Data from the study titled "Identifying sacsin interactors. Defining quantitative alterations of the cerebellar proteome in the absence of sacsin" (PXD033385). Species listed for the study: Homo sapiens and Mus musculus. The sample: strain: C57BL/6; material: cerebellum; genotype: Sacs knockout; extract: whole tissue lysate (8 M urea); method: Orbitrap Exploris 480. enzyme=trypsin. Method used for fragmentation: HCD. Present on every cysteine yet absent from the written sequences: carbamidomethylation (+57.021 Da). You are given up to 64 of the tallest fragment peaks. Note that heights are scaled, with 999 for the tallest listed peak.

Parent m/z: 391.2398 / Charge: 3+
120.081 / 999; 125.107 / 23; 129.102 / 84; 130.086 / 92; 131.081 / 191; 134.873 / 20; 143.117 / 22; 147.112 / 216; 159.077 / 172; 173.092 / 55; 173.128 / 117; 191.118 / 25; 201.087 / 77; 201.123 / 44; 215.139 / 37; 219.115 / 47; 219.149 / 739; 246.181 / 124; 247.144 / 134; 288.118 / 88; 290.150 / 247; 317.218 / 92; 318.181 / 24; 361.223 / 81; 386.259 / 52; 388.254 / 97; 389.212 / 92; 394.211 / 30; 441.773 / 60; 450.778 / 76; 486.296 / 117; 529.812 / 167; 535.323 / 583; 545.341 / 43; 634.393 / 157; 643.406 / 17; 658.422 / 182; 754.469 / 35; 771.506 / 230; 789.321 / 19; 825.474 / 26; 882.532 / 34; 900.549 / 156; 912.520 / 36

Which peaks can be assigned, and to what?
147.11 -> y1+ | 545.34 -> y4+ | 658.42 -> y5+ | 771.51 -> y6+ | 386.26 -> y6++ | 900.55 -> y7+ | 450.78 -> y7++ | 486.30 -> y8++ | 529.81 -> y9++ | 201.12 -> b2+ | 129.10 -> y1-H2O+ | 130.09 -> y1-NH3+ | 882.53 -> y7-H2O+ | 441.77 -> y7-H2O++ | 173.13 -> a2+ | 288.12 -> int(SAE)

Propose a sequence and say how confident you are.
LSAEILRLEK
Match probability: 99%

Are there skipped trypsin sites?
1, on the C-terminal side of R7.

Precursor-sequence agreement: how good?
Calculated m/z: 391.2397; error: +0.3 ppm.